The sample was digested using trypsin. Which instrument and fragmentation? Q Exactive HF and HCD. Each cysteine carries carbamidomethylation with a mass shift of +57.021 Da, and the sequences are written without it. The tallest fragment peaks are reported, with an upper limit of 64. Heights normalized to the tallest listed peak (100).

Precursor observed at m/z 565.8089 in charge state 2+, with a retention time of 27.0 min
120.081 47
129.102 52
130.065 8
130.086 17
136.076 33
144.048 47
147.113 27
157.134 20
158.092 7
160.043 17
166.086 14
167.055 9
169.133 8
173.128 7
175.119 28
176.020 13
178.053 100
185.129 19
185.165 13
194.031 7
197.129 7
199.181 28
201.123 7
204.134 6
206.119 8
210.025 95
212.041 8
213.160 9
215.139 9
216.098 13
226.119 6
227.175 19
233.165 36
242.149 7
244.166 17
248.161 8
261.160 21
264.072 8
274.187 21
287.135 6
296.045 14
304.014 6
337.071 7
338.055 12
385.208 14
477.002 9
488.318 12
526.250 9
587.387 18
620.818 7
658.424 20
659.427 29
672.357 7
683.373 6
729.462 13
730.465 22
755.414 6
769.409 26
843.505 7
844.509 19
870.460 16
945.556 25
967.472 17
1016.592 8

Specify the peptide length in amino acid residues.
Residue count: 10.

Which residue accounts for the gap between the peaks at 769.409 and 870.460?
Difference 101.051, in line with threonine (T) (residue mass 101.048).

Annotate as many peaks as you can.
147.11,y1
244.17,y2
672.36,y6
769.41,y7
385.21,y7++
870.46,y8
261.16,b2
129.10,y1-H2O
130.09,y1-NH3
233.17,a2
120.08,imm F

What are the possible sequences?
  FLTPVEEAPK - secure, 99%

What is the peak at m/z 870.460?
Assignment for m/z 870.460: y8, i.e. the last 8 residues (TPVEEAPK), charge 1+.

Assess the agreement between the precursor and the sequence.
Error in ppm: +1.2 (calculated m/z 565.8082).

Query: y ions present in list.
y1, y2, y6, y7 and y8.

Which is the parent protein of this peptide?
Rho GDP-dissociation inhibitor 1 (ARHGDIA, P52565), residues 158 to 167; it is shared, with other genes numbering 1.